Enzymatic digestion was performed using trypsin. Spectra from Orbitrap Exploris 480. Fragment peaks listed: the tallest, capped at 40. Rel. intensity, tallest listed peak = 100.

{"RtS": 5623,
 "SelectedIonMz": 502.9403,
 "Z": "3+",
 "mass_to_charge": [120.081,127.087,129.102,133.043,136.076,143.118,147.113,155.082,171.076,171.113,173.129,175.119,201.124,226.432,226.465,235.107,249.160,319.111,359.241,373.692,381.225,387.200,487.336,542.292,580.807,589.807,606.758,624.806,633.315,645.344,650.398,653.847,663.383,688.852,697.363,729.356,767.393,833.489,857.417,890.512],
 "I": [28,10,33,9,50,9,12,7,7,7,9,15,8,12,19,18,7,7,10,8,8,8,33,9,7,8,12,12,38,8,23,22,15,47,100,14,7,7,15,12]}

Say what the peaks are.
- 147.113: y1 +K
- 487.336: y4 +ALR
- 650.398: y5 +Y
- 653.847: y10²⁺
- 697.363: y11²⁺ +S
- 201.124: b2 +LS
- 729.356: b6
- 857.417: b7 +Q
- 129.102: y1-H2O
- 580.807: y9-NH3²⁺
- 688.852: y11-NH3²⁺
- 173.129: a2
- 235.107: internal YA
- 136.076: imm Y

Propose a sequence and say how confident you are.
LSERENQYALRK
Probability correct: 99%
Competing matches: -

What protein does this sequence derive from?
Laminin subunit alpha-4 (LAMA4, Q16363), residues 325 to 336.